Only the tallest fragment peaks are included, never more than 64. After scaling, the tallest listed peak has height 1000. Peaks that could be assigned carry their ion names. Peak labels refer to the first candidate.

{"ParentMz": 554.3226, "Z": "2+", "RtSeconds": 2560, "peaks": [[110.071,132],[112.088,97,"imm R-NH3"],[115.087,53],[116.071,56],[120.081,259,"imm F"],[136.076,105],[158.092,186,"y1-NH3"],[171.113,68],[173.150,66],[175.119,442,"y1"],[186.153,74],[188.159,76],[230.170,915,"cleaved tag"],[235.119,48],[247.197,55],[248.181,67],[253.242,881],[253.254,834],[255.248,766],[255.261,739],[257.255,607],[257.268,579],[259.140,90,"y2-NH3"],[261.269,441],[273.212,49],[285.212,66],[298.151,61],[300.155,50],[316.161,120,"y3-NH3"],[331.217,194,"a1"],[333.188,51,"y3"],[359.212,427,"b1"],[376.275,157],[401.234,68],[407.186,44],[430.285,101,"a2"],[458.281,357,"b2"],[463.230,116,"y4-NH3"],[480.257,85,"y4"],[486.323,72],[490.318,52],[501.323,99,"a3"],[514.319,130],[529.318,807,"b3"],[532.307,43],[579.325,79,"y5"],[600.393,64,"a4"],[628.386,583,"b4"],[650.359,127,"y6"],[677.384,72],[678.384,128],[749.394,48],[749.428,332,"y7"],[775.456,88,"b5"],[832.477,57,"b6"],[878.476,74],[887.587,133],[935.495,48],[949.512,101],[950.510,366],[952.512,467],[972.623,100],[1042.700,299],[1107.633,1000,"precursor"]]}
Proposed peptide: [+229.1629]-EVAVFGTR
Estimated confidence: 0.99
Other candidates: none in contention
Modifications: a TMT 6/10/11-plex tag on the N-terminus
Formula: C47[13C]4H83N12[15N]O14
Calculated monoisotopic mass: 1106.6287 Da
Mass error: +1.8 ppm
Bond coverage: 7 of 7
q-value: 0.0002
Residues the ladder does not order: none

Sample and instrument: The sample was taken from Lathyrus oleraceus subsp. oleraceus. Sample conditions: material: seed protein isolate. The protein sample was treated with trypsin for digestion. MS instrument: Q Exactive.